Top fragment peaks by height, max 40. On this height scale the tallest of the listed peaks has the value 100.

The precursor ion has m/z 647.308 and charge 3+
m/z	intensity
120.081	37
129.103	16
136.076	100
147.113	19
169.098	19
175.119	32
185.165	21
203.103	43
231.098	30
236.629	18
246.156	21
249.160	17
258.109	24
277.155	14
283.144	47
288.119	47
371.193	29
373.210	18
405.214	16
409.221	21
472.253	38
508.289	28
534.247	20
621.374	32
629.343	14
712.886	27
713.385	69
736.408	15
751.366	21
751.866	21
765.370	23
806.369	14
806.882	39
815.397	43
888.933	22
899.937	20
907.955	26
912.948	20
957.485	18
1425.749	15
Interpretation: YFQQENLGTTDLVFSR and a sodium ion in place of a proton (+21.982 Da), position not fixed by the fragments
ID confidence: good, 90%
Matched peaks: {"immonium F": 120.081, "immonium Y": 136.076, "y1": 175.119, "a2": 283.144, "internal LGTT": 373.210, "y3": 409.221, "y4": 508.289, "y5": 621.374, "y6": 736.408, "y13^2": 751.366, "y13^2 13C": 751.866, "y14-NH3^2": 806.882, "y14^2": 815.397, "y15^2": 888.933}

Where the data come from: Material from Moorella thermoacetica ATCC 39073 was analysed. Sample details: strain: ATCC 39073. The digesting enzyme was trypsin. Mass spectrometer Orbitrap Fusion Lumos, fragmentation HCD.